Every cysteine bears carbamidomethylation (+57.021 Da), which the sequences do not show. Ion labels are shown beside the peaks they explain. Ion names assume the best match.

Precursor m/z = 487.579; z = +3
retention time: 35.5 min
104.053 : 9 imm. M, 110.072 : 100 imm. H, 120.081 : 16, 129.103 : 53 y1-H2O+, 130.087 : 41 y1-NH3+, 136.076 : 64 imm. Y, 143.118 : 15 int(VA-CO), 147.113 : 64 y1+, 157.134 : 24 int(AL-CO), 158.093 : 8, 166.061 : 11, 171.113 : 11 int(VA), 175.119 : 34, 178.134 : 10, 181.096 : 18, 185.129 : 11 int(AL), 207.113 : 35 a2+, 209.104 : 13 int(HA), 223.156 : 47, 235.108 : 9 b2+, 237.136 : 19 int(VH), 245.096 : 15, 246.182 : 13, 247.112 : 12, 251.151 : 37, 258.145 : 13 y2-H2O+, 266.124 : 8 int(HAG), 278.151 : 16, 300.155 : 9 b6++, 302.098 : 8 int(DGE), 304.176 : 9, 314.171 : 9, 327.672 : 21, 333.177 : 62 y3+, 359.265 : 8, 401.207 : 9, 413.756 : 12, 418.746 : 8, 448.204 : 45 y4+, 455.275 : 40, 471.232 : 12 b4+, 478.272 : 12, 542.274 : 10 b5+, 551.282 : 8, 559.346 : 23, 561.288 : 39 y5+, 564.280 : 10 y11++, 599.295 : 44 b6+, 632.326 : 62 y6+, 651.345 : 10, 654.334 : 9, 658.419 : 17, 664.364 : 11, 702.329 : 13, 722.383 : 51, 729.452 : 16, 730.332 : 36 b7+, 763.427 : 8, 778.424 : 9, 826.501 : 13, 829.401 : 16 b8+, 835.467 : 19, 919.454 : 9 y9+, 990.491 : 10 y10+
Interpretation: AYVHAGMVALDGEK
Reliability: 99%
Modifications: none | Elemental formula: C64H101N17O20S | Theoretical neutral mass: 1459.7129 Da | Bond coverage: 11 of 13 | Observed mass: 1459.715 Da | Order not shown by the fragments: A1-Y2, G12-E13
Likely also present: M[Oxidation]PAVAELVK (2+), giving b2+ 245.096, y2+ 246.182, y3+ 359.265, y5+ 559.346, y7+ 729.452, y8+ 826.501

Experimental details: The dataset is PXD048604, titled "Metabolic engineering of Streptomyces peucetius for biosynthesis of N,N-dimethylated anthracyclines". The origin of the sample is Streptomyces peucetius subsp. caesius. Proteolysis was carried out with trypsin. Spectra were acquired by HCD fragmentation; the instrument was Q Exactive HF.